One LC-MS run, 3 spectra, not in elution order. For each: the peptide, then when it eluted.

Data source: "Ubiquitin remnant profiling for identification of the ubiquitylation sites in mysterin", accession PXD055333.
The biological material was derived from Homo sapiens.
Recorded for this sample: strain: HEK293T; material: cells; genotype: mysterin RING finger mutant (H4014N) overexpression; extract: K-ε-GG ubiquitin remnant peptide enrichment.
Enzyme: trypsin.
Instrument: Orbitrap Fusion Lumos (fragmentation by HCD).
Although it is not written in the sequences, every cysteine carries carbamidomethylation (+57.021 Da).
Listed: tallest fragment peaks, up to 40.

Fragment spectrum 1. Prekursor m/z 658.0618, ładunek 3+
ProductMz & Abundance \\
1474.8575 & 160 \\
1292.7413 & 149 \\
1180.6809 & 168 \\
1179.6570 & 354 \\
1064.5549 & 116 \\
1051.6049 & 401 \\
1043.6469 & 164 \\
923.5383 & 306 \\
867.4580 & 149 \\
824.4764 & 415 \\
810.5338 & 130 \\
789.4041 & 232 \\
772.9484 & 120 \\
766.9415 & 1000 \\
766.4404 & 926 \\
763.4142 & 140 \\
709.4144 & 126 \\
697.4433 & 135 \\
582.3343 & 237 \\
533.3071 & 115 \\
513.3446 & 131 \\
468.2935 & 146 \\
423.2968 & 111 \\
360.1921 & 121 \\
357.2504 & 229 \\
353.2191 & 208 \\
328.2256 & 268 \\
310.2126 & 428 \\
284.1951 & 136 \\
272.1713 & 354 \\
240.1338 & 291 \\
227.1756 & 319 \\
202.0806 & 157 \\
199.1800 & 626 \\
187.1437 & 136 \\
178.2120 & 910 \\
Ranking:
1. IITIPAALQQVK(+114.04)NPVPR 99%
Marked peaks: {"199.18": "a2", "227.18": "b2", "240.13": "int. PAA", "272.17": "y2", "310.21": "b3-H2O", "328.23": "b3", "353.22": "int. IPAA", "423.30": "b4-H2O", "468.29": "y4", "582.33": "y5", "766.44": "y13++", "766.94": "y13++ 13C", "824.48": "y6", "923.54": "y7", "1051.60": "y8", "1179.66": "y9", "1292.74": "y10"}
tR = 76.5 min

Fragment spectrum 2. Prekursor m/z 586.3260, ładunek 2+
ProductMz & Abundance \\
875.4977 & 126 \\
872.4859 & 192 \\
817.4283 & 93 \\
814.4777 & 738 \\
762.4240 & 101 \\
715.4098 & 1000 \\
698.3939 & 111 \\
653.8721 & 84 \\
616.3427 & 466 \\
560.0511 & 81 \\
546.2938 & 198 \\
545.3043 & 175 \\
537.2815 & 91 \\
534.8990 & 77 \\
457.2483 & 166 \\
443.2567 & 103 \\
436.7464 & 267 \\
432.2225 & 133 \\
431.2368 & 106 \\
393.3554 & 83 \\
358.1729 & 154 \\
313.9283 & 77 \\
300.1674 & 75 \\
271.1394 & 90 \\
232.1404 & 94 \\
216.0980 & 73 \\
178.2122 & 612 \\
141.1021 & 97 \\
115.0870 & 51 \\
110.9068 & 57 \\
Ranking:
1. DK(+114.04)VVALAEGR 99%
Marked peaks: {"232.14": "y2", "358.17": "b2", "432.22": "y4", "545.30": "y5", "616.34": "y6", "715.41": "y7", "814.48": "y8"}
tR = 47.1 min

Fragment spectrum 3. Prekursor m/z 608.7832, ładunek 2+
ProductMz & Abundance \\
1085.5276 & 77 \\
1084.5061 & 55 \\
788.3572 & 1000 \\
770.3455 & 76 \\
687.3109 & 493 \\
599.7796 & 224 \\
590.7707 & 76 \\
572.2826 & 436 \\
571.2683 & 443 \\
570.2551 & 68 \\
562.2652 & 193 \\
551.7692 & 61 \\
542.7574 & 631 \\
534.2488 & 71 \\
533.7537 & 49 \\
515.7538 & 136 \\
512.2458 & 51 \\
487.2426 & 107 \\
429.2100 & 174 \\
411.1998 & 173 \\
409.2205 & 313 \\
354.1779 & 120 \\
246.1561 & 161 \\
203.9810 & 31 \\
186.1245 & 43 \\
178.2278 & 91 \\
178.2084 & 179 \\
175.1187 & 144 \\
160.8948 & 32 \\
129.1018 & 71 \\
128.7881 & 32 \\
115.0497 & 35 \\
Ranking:
1. EGK(+114.04)TDYYAR 99%
Marked peaks: {"175.12": "y1", "246.16": "y2", "409.22": "y3", "411.20": "b3-H2O", "429.21": "b3", "512.25": "b4-H2O", "515.75": "y7++", "572.28": "y4", "599.78": "p-H2O++", "687.31": "y5", "770.35": "y6-H2O", "788.36": "y6"}
tR = 36.2 min